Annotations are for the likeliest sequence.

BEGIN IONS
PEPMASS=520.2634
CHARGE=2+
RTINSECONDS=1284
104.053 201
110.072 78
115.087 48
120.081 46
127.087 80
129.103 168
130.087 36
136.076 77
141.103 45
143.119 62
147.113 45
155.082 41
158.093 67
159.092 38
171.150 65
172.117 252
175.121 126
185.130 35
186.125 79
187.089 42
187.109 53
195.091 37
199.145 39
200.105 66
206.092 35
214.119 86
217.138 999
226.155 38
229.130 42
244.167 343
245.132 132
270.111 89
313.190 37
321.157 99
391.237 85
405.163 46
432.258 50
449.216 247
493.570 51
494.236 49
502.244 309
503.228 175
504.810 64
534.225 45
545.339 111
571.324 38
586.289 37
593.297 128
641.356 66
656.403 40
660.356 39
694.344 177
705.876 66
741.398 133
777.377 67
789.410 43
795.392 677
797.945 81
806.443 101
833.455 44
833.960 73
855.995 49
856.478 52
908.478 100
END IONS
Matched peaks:
y1 +K 147.113
y2 +P 244.167
y3 +F 391.237
y5 +SD 593.297
y6 +T 694.344
y7 +T 795.392
y8 +I 908.478
b2 +MI 245.132
y1-H2O 129.103
y1-NH3 130.087
y2-H2O 226.155
y7-H2O 777.377
a2 217.138
internal TTSD 405.163
imm(M) 104.053
imm(F) 120.081
Sequences that fit: {"MITTSDFPK": 0.99}
Chemical formula: C46H74N10O15S
Theoretical neutral mass: 1038.5056 Da
Error: +6.4 ppm
Matched intensity: 47%
Bond coverage: 7 of 8
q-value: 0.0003
Observed mass: 1038.512 Da

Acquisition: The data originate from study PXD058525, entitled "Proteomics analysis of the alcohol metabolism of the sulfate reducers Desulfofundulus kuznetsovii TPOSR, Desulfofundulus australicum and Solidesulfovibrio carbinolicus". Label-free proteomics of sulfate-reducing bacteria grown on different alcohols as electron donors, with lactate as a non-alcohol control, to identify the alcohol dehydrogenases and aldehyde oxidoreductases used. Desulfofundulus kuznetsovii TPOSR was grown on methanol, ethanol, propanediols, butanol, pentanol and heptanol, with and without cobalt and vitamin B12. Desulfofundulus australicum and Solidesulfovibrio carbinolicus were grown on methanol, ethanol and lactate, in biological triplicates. The enzyme used for digestion was trypsin. MS2 spectra: HCD, acquired on Orbitrap Exploris 480.